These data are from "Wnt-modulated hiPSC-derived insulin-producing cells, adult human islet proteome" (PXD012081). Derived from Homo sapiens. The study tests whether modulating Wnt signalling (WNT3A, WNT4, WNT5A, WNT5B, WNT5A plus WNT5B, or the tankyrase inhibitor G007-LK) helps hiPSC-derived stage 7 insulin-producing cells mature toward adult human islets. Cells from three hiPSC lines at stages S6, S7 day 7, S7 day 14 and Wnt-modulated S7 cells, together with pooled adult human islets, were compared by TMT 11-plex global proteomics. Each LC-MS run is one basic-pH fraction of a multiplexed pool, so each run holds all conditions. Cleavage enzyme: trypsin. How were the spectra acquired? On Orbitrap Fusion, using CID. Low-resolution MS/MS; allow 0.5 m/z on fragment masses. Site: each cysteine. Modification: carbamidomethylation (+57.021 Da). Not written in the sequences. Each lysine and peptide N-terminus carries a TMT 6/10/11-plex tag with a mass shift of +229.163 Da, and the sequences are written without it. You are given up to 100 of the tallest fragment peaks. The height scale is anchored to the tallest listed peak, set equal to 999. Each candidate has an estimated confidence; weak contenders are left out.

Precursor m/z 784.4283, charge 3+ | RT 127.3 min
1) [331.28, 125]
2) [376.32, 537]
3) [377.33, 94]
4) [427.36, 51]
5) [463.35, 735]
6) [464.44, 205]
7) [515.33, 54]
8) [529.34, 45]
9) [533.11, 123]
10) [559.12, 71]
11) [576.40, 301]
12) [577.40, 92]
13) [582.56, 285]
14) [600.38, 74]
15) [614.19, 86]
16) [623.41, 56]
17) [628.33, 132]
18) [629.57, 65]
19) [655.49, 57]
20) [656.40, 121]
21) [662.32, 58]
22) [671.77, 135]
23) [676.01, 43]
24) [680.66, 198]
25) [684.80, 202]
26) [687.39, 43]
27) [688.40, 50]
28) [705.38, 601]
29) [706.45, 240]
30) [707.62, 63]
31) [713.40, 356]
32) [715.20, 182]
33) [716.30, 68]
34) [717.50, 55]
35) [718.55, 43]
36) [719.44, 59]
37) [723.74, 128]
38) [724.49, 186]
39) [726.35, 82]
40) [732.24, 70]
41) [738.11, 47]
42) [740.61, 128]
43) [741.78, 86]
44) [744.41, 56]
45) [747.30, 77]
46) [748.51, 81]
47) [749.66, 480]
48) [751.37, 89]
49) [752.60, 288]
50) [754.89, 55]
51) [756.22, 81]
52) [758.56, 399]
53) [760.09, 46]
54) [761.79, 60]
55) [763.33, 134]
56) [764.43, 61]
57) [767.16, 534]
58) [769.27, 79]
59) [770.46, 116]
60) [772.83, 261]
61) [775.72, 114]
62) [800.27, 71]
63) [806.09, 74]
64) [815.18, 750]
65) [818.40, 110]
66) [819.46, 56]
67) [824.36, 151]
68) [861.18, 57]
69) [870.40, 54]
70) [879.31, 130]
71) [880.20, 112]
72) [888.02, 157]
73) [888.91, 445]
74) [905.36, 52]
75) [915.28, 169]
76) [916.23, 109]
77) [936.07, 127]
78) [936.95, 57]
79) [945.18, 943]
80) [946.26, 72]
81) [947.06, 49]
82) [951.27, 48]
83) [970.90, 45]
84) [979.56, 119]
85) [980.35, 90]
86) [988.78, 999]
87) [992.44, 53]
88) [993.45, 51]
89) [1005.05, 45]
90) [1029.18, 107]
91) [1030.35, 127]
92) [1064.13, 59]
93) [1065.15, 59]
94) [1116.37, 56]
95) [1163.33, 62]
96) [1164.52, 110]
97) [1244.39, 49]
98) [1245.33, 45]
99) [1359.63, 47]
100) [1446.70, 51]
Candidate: TPSLSSLNSQDSSIEISK
How sure: 0.99
Precursor mass error: -0.1 ppm
Intensity explained: 52%
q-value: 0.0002
Source protein: Kinase D-interacting substrate of 220 kDa (KIDINS220, Q9ULH0)
Location: 1357-1374
Protein's organism: Homo sapiens
Observed mass: 2350.263 Da
Peaks accounted for: [(331.28, "b1"), (376.32, "y1"), (377.33, "y1 isotope"), (463.35, "y2"), (464.44, "y2 isotope"), (515.33, "b3"), (576.40, "y3"), (577.40, "y3 isotope"), (628.33, "b4"), (680.66, "b11++"), (688.40, "y4-NH3"), (705.38, "y4"), (706.45, "y4 isotope"), (715.20, "b5 or b12-H2O++"), (723.74, "b12++"), (758.56, "b13-H2O++"), (775.72, "y12++"), (815.18, "b14-H2O++"), (818.40, "y5"), (819.46, "y5 isotope"), (824.36, "b14++"), (888.91, "b15++"), (936.07, "b16-H2O++"), (945.18, "b16++"), (979.56, "b17-H2O++"), (988.78, "b17++"), (992.44, "y7"), (1359.63, "b11"), (1446.70, "b12")]